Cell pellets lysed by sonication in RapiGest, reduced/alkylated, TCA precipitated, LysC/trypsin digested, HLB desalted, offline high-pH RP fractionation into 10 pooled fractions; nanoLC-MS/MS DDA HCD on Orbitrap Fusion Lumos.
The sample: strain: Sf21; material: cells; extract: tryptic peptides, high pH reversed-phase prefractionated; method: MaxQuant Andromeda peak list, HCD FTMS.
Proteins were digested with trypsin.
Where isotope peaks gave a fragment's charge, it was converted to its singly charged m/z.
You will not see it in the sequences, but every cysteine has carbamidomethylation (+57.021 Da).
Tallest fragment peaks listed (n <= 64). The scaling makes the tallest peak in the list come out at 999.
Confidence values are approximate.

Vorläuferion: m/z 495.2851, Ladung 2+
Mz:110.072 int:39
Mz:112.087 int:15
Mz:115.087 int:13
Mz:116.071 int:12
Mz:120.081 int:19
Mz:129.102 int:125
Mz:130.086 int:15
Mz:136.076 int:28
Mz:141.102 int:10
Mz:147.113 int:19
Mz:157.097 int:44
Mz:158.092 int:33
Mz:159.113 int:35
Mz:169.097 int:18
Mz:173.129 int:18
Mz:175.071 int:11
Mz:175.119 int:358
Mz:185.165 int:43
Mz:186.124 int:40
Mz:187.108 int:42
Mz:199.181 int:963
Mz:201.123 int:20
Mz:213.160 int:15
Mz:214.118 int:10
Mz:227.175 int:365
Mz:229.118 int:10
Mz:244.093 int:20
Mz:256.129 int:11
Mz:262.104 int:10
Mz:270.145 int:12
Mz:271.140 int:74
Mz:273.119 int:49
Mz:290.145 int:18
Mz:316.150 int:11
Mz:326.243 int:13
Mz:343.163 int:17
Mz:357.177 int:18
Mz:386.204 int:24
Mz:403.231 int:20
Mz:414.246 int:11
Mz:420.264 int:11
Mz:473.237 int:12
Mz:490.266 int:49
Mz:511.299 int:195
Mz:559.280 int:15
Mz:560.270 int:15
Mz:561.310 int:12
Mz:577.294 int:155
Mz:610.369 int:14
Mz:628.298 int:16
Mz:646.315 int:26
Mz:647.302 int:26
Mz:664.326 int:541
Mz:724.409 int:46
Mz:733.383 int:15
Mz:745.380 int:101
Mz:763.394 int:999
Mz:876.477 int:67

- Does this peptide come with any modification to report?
  Negative.

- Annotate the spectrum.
  175.119 → y1
290.145 → y2
403.231 → y3
490.266 → y4
577.294 → y5
664.326 → y6
763.394 → y7
876.477 → y8
227.175 → b2
326.243 → b3
158.092 → y1-NH3
273.119 → y2-NH3
386.204 → y3-NH3
473.237 → y4-NH3
559.280 → y5-H2O
560.270 → y5-NH3
646.315 → y6-H2O
647.302 → y6-NH3
745.380 → y7-H2O
199.181 → a2
159.113 → int(VS-CO)
169.097 → int(VS-H2O)
173.129 → int(SL-CO)
175.071 → int(SS)
185.165 → int(IV-CO)
187.108 → int(VS)
201.123 → int(SL)
213.160 → int(IV)
229.118 → int(LD)
244.093 → int(SSS-H2O)
262.104 → int(SSS)
316.150 → int(SLD)
112.087 → immonium R-NH3

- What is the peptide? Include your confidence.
  LIVSSSLDR (0.99)

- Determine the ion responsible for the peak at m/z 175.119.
  The peak at m/z 175.119 comes from y1, that is, the last residue (R), charge 1+.

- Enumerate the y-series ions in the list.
  y1, y2, y3, y4, y5, y6, y7 and y8.